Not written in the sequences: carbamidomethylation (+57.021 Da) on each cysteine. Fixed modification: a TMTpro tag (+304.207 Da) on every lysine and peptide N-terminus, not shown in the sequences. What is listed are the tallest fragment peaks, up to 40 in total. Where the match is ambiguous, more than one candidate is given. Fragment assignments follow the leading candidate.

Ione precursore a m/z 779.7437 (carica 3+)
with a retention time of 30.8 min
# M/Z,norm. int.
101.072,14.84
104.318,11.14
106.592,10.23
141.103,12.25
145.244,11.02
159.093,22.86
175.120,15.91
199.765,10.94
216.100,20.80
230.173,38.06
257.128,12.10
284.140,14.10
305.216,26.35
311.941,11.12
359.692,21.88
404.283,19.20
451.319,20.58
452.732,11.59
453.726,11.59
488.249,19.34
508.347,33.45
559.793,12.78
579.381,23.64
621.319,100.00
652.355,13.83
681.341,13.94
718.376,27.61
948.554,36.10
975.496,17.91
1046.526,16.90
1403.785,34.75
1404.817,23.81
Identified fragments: 101.07: imm Q; 159.09: imm W; 216.10: int(SQ); 257.13: int(QQ); 284.14: int(PW); 305.22: intact tag; 451.32: y1; 508.35: y2; 579.38: y3; 621.32: b3; 718.38: b4; 948.55: y7; 975.50: b6; 1046.53: b7
Putative peptide: NSDPWAASQQPASNAGK
Chance of being right: 99%
Molecular formula: C88[13C]14H159N25[15N]4O33
Theoretical neutral mass: 2336.2006 Da
Precursor mass error: +3.7 ppm
Bonds covered: 8 of 16
Source protein: Epsin-2 (Epn2, Q8CHU3)
Organism: Mus musculus
Observed mass: 2336.209 Da
Order not fixed by the main ion series: N1-D3, W5-A6, S8-Q10, P11-N14

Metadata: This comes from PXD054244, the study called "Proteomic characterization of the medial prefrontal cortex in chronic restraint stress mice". The sample derives from Mus musculus. Recorded for this sample: material: medial prefrontal cortex. The enzyme used for digestion was trypsin. Tandem mass spectra were obtained on Orbitrap Fusion Lumos.